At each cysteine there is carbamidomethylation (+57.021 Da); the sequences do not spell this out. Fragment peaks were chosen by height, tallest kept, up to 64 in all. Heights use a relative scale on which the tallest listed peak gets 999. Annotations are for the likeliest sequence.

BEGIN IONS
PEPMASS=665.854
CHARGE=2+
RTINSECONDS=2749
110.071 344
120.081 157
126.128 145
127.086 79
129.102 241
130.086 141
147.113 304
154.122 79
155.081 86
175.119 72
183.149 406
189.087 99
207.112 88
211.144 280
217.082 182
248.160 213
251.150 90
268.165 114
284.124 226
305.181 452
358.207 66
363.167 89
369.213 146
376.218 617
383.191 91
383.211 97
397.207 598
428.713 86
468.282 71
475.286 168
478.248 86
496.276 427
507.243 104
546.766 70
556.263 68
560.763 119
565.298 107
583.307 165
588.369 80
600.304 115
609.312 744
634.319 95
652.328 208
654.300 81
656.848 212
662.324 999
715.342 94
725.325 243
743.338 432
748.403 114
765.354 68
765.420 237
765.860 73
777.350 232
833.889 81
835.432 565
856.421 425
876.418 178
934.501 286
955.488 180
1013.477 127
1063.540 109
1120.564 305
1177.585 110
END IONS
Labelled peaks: 147.113: y1 | 934.501: y8 | 1063.540: y9 | 1120.564: y10 | 609.312: y11^2+ | 211.144: b2 | 268.165: b3 | 397.207: b4 | 129.102: y1-H2O | 130.086: y1-NH3 | 600.304: y11-H2O^2+ | 183.149: a2 | 369.213: a4 | 656.848: precursor-H2O^2+ | 284.124: internal PGE
Best match: LPGELSNMTQLK
Est. probability: 90%
PTMs: none; Molecular formula: C57H99N15O19S; Calculated mass: 1329.6962 Da; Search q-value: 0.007; Protein match: Leucine-rich repeat and death domain-containing protein 1 (LRRD1, A4D1F6); Location: 643-654; Protein's organism: Homo sapiens; Residues the ladder does not order: L5-L11

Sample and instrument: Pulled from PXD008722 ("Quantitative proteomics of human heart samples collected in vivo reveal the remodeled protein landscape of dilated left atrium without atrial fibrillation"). The sample material stems from Homo sapiens. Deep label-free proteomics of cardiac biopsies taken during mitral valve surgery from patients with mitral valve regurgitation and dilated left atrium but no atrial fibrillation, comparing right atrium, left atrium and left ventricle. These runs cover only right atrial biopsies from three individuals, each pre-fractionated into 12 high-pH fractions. Digest: trypsin. Instrument used: Q Exactive. Fragmentation used: HCD.